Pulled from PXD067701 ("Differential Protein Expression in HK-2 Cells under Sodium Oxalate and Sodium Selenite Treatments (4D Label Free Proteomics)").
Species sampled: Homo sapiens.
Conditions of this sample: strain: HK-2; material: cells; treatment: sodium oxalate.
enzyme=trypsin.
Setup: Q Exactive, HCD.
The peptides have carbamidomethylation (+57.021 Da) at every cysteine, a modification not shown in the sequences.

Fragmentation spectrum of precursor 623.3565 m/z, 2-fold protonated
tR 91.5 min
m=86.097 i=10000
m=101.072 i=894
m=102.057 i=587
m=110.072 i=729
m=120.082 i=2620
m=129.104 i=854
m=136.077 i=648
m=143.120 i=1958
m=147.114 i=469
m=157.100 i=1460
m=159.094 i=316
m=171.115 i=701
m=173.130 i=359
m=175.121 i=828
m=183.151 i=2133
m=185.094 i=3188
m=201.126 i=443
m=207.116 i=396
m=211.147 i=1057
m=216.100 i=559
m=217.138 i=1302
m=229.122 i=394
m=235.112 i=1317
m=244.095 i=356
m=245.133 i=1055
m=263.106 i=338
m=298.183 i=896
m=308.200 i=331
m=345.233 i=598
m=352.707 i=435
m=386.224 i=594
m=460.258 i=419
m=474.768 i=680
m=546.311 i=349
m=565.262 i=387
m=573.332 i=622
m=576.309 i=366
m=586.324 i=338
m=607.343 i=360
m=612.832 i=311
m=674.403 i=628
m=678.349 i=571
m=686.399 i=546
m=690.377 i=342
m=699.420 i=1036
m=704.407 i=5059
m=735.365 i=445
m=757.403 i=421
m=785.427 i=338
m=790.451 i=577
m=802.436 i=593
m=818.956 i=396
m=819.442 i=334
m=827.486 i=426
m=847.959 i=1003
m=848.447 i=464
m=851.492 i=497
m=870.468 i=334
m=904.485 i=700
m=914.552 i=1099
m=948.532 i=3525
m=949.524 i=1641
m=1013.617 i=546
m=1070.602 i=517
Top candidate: SPIPFPPLSYK
How sure: 99%
PTMs: none; Chemical formula: C62H92N12O15; Theoretical neutral mass: 1244.6805 Da; Error: +14.4 ppm; Share of listed intensity explained: 58%; Peptide ends: one end was not made by the enzyme; Order not shown by the fragments: S1-P2, P4-F5, P6-Y10
Assignments: immonium L/I 86.10 | immonium F 120.08 | y1-H2O 129.10 | immonium Y 136.08 | y1 147.11 | a2 157.10 | int. LS-CO 173.13 | int. PI-CO 183.15 | b2 185.09 | int. LS 201.13 | int. PI 211.15 | int. PF-CO 217.14 | int. PF 245.13 | b3 298.18 | int. PIP 308.20 | y6++ 352.71 | y8++ 474.77 | y6-H2O 686.40 | y6 704.41 | y8 948.53